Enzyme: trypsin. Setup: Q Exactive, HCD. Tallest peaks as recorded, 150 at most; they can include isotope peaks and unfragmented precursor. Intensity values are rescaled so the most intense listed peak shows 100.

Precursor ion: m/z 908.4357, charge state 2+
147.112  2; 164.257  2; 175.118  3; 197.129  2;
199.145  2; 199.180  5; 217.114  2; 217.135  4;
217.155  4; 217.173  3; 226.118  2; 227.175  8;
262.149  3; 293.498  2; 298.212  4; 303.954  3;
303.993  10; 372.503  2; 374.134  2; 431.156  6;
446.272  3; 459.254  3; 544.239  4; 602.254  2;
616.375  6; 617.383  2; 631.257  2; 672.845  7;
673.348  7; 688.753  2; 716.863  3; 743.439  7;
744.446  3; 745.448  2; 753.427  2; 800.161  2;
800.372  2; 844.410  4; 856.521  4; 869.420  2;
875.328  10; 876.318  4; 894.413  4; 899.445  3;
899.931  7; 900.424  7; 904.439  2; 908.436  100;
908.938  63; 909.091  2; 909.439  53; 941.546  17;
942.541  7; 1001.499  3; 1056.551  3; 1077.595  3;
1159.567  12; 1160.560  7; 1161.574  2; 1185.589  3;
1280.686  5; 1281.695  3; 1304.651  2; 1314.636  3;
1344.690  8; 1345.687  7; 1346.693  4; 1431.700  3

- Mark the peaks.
  175.12 (y1), 262.15 (y2), 616.38 (y5), 941.55 (y8), 1056.55 (y9), 1185.59 (y10), 1314.64 (y11), 631.26 (b5), 875.33 (b7), 899.45 (precursor-H2O++), 899.93 (precursor-NH3++), 617.38 (y5 13C)

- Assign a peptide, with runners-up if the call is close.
  KEDEEEDPLDQLISR
Certainty: firm

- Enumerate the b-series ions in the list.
  b5 and b7.

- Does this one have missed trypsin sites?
  1, C-terminal to K1.

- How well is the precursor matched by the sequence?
  With a calculated m/z of 908.4340, the error comes to +1.9 ppm.